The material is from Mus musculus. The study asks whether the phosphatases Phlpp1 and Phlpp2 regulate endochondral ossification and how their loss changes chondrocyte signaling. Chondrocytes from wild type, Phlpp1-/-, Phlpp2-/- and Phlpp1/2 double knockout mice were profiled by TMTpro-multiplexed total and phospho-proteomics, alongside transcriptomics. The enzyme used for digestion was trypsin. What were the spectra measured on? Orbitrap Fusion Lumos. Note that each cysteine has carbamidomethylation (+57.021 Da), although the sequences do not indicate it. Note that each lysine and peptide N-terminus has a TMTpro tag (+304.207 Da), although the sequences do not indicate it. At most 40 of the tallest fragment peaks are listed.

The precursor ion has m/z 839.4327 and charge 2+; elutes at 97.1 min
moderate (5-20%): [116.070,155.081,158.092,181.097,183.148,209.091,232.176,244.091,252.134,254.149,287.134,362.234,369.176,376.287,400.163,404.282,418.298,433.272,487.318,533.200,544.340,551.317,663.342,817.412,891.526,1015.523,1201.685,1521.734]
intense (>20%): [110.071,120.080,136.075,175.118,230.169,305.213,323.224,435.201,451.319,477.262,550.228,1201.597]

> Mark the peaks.
- y1 +R, 175.118
- y3 +ME, 435.201
- y4 +N[+0.9840], 550.228
- y9, 1015.523
- y10 +W, 1201.597
- b1 +G, 362.234
- b2 +D, 477.262
- b3 +W, 663.342
- b5 +PG, 817.412
- y1-NH3, 158.092
- y2-NH3, 287.134
- y4-NH3, 533.200
- int(PG), 155.081
- int(PGV), 254.149
- intact tag, 305.213

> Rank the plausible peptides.
GDWPGVVLN[+0.9840]MER
Match probability: 99%

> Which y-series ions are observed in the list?
y1, y3, y4, y9 and y10.